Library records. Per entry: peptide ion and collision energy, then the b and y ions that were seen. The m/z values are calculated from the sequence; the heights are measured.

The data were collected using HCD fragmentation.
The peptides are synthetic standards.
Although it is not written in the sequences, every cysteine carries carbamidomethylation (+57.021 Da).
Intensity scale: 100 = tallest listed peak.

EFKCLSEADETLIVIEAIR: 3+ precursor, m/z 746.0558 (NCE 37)
175.119 = 28 = y1,
277.118 = 2 = b2,
288.203 = 4 = y2,
359.240 = 27 = y3,
488.283 = 25 = y4,
540.737 = 2 = b9 2+,
565.244 = 3 = b4,
601.367 = 63 = y5,
678.328 = 7 = b5,
700.435 = 100 = y6,
765.360 = 6 = b6,
813.519 = 85 = y7,
894.403 = 3 = b7,
926.603 = 25 = y8,
965.440 = 4 = b8,
1027.651 = 10 = y9,
1080.467 = 7 = b9,
1156.694 = 2 = y10,
1209.509 = 3 = b10,
1271.721 = 2 = y11,
1310.557 = 3 = b11

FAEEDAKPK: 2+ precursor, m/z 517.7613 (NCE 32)
147.113 = 9 = y1,
219.113 = 73 = b2,
244.166 = 35 = y2,
348.155 = 11 = b3,
372.261 = 12 = y3,
408.709 = 9 = y7 2+,
443.298 = 17 = y4,
444.227 = 22 = y8 2+,
558.325 = 33 = y5,
592.225 = 8 = b5,
687.367 = 39 = y6,
816.410 = 100 = y7,
887.447 = 58 = y8

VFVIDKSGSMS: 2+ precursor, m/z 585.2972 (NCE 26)
106.050 = 6 = y1,
237.090 = 5 = y2,
247.144 = 100 = b2,
346.213 = 33 = b3,
459.297 = 3 = b4,
462.229 = 8 = y9 2+,
468.176 = 2 = y5,
532.776 = 1 = b10 2+,
535.763 = 5 = y10 2+,
574.324 = 2 = b5,
596.271 = 6 = y6,
711.298 = 36 = y7,
824.382 = 68 = y8,
846.472 = 1 = b8,
923.450 = 80 = y9,
933.504 = 8 = b9,
1064.544 = 1 = b10,
1070.519 = 8 = y10

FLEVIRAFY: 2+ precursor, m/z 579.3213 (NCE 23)
182.081 = 14 = y1,
261.160 = 46 = b2,
329.150 = 6 = y2,
390.202 = 21 = b3,
415.250 = 2 = b7 2+,
449.245 = 3 = y7 2+,
488.784 = 5 = b8 2+,
489.271 = 10 = b4,
505.787 = 4 = y8 2+,
556.288 = 11 = y4,
602.355 = 2 = b5,
669.372 = 27 = y5,
758.456 = 4 = b6,
768.440 = 31 = y6,
829.493 = 10 = b7,
897.483 = 100 = y7,
976.561 = 14 = b8,
1010.567 = 7 = y8